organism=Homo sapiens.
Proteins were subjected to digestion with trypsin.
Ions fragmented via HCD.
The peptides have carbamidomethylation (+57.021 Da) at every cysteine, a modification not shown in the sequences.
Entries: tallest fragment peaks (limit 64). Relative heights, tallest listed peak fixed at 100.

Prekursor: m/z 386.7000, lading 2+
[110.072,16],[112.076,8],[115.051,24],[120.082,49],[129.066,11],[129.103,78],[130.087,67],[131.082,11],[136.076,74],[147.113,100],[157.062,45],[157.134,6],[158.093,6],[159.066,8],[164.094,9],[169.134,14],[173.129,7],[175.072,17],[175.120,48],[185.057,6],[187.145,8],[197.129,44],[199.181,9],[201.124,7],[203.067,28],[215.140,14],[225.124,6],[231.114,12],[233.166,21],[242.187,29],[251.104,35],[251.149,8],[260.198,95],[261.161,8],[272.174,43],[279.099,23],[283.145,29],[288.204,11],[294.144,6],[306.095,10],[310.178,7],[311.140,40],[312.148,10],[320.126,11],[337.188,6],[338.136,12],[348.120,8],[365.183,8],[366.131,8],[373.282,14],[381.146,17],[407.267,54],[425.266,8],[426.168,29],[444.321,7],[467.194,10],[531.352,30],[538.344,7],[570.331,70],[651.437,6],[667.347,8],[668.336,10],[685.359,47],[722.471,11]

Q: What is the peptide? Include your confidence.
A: {"SN(+0.98)YFLK": "almost certain, 99%"}

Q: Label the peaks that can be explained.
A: 147.113 -> y1 | 260.198 -> y2 | 407.267 -> y3 | 570.331 -> y4 | 685.359 -> y5 | 203.067 -> b2 | 366.131 -> b3 | 129.103 -> y1-H2O | 130.087 -> y1-NH3 | 242.187 -> y2-H2O | 668.336 -> y5-NH3 | 185.057 -> b2-H2O | 348.120 -> b3-H2O | 175.072 -> a2 | 338.136 -> a3 | 233.166 -> int(FL-CO) | 251.104 -> int(N(+0.98)Y-CO) | 261.161 -> int(FL) | 279.099 -> int(N(+0.98)Y) | 283.145 -> int(YF-CO) | 311.140 -> int(YF) | 426.168 -> int(N(+0.98)YF) | 120.082 -> Imm-F | 136.076 -> Imm-Y

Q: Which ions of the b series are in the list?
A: b2 and b3.

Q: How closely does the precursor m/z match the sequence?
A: The calculated m/z equals 386.6974; accordingly, the error equals +6.6 ppm.